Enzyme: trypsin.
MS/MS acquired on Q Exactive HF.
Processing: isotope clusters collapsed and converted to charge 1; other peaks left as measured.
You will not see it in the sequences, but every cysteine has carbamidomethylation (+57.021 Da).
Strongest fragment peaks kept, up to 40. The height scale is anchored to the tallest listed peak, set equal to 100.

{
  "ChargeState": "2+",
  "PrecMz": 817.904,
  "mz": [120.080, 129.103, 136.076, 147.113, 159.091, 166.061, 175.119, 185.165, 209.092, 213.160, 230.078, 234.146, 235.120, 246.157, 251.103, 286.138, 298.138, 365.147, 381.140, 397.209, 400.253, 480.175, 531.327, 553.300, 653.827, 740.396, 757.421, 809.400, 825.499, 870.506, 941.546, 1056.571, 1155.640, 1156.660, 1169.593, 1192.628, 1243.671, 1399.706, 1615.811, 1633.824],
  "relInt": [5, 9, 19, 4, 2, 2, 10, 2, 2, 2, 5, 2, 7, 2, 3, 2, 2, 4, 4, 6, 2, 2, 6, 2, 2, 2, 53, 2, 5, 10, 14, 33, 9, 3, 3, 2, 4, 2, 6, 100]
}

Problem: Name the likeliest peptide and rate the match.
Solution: GGDYSVDALPEAATLR
Certainty: near certain
Also possible: nothing close

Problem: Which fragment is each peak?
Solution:
136.076: immonium Y
175.119: y1
230.078: b3
251.103: YS internal
286.138: VDA internal
298.138: PEA internal
397.209: DALP internal
480.175: b5
531.327: y5
740.396: y7-17
757.421: y7
809.400: precursor-17^2+
870.506: y8
941.546: y9
1056.571: y10
1155.640: y11